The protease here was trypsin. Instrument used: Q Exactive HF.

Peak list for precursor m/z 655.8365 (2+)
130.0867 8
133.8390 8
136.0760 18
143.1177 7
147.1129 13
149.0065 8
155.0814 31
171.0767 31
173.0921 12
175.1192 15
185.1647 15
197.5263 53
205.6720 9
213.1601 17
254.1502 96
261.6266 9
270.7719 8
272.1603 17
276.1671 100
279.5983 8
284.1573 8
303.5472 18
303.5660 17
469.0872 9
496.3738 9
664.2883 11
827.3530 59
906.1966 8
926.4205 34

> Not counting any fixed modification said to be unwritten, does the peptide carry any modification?
None to report.

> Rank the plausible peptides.
ATVLVYASDDTR (prob. 99%)

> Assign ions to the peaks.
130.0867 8 n/a
133.8390 8 n/a
136.0760 18 immonium Y
143.1177 7 n/a
147.1129 13 n/a
149.0065 8 n/a
155.0814 31 b2-H2O
171.0767 31 n/a
173.0921 12 b2
175.1192 15 y1
185.1647 15 int. VL-CO
197.5263 53 n/a
205.6720 9 n/a
213.1601 17 int. VL
254.1502 96 b3-H2O
261.6266 9 n/a
270.7719 8 n/a
272.1603 17 b3
276.1671 100 y2
279.5983 8 n/a
284.1573 8 n/a
303.5472 18 n/a
303.5660 17 n/a
469.0872 9 n/a
496.3738 9 n/a
664.2883 11 y6
827.3530 59 y7
906.1966 8 n/a
926.4205 34 y8

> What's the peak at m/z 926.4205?
That's y8 at m/z 926.4205, in other words the last 8 residues (VYASDDTR), charge 1+.

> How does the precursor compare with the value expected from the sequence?
The mass error is +5.4 ppm, as the calculated m/z is 655.8330.

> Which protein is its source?
Alpha-L-iduronidase (IDUA, F7E202), residues 436 to 447.